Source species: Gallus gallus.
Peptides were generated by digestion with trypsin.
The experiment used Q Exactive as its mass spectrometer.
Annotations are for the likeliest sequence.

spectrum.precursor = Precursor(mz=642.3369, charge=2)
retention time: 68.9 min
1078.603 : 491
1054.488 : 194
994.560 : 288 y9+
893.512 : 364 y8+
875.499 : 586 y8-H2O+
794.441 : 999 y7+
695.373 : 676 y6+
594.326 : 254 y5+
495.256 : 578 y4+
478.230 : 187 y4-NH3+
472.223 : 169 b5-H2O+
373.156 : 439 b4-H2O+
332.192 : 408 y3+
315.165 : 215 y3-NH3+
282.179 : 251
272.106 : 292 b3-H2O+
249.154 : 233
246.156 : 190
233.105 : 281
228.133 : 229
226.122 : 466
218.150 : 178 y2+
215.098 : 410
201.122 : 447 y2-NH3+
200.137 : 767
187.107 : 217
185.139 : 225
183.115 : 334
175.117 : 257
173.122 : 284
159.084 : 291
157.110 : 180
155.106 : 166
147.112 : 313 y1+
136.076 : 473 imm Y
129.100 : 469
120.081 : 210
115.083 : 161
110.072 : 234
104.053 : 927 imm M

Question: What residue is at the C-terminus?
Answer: Lysine (K).

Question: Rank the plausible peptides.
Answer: GTMTVVTVYNAK
Probability correct: 0.99